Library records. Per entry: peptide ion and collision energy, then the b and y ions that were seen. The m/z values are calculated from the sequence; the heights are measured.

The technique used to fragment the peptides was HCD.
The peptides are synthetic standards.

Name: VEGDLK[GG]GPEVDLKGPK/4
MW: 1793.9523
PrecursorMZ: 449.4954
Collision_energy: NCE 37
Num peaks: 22
147.113 20 y1+
229.118 46 b2+
244.166 25 y2+
271.687 22 y5++
286.140 13 b3+
301.187 100 y3+
328.190 3 y9+++
329.200 3 y6++
378.734 9 y7++
401.167 17 b4+
429.282 43 y4+
491.782 26 y9++
514.251 4 b5+
520.293 22 y10++
542.366 32 y5+
641.362 6 y11++
657.393 54 y6+
755.417 5 y13++
756.461 37 y7+
885.504 24 y8+
982.557 10 y9+
1039.578 16 y10+

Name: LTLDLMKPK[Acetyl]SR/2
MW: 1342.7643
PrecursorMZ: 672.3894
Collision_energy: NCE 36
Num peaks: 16
175.119 16 y1+
215.139 36 b2+
262.151 2 y2+
329.206 6 y5++
443.250 20 b4+
451.268 9 y7++
508.781 14 y8++
529.309 100 y4+
565.324 12 y9++
615.847 11 y10++
657.404 52 y5+
788.445 66 y6+
901.529 37 y7+
1016.556 51 y8+
1129.640 23 y9+
1230.688 2 y10+

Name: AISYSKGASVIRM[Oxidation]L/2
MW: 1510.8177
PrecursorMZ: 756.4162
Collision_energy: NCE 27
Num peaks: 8
185.128 20 b2+
272.160 40 b3+
620.840 40 y11++
664.356 100 y12++
734.423 20 y6+
862.482 100 y8+
990.576 20 y9+
1077.609 40 y10+

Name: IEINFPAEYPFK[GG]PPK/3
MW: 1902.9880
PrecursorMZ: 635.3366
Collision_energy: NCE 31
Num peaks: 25
147.113 6 y1+
243.134 52 b2+
244.166 8 y2+
341.218 83 y3+
356.218 8 b3+
414.242 73 y6++
470.261 8 b4+
495.774 9 y7++
583.356 19 y4+
617.329 30 b5+
644.340 26 y10++
714.382 3 b6+
717.874 13 y11++
730.425 20 y5+
774.896 3 y12++
785.419 6 b7+
827.477 100 y6+
831.438 5 y13++
879.448 2 b14++
914.462 17 b8+
990.541 12 y7+
1077.525 4 b9+
1119.583 6 y8+
1190.620 4 y9+
1287.673 11 y10+